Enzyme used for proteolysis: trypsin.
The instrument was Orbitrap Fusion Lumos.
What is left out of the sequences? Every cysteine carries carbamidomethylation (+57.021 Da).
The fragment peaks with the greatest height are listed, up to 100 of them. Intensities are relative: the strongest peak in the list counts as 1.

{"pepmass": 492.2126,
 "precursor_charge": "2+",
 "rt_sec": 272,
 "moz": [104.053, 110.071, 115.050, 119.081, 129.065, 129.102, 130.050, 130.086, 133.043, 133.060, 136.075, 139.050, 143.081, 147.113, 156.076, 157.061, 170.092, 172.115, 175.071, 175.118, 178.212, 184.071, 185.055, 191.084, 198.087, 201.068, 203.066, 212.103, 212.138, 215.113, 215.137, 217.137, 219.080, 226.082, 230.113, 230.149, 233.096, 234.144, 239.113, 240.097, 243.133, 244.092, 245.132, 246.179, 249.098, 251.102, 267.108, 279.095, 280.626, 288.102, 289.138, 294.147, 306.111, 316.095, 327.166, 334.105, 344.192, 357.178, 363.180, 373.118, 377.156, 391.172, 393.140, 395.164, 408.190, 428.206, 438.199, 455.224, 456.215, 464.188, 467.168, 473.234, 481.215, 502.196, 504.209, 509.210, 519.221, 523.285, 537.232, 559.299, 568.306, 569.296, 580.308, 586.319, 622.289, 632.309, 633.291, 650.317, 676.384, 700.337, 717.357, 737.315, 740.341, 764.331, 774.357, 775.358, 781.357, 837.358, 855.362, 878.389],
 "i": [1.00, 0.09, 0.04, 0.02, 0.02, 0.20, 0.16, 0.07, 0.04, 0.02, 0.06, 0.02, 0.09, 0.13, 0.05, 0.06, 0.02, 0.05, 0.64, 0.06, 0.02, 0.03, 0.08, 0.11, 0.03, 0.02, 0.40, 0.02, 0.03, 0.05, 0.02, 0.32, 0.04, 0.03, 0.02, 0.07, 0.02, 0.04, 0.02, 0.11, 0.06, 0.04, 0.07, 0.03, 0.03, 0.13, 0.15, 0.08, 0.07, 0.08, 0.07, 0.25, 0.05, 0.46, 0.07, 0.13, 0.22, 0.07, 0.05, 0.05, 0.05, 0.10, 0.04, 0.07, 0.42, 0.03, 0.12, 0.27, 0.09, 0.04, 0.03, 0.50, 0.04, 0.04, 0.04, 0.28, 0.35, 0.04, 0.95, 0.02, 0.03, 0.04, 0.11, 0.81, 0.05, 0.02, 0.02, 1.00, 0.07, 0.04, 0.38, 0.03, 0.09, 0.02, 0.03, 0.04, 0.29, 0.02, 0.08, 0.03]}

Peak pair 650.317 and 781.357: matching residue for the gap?
The step is 131.040; methionine (M) has residue mass 131.040 and matches it.

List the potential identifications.
DSMIENM(ox)K 99%

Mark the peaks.
104.053 (immonium M), 650.317 (y5), 537.232 (y4), 586.319 (y5-CH4SO), 175.071 (a2), 473.234 (y4-CH4SO), 316.095 (b3-H2O), 408.190 (y3), 203.066 (b2), 717.357 (y6-CH4SO), 519.221 (y4-H2O), 217.137 (internal MI-CO), 781.357 (y6), 294.147 (y2), 344.192 (y3-CH4SO), 129.102 (y1-H2O), 147.113 (y1), 334.105 (b3), 191.084 (internal SM-CO), 185.055 (b2-H2O), 230.149 (y2-CH4SO), 357.178 (internal IEN), 130.086 (y1-NH3), 245.132 (internal MI), 243.133 (internal IE), 306.111 (a3), 244.092 (internal EN), 504.209 (internal IENM(ox)), 219.080 (internal SM), 226.082 (internal EN-H2O), 633.291 (y5-NH3), 632.309 (y5-H2O), 215.137 (internal IE-CO), 201.068 (internal SM-H2O), 764.331 (y6-NH3)

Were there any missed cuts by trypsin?
None.

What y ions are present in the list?
y1, y2, y3, y4, y5 and y6.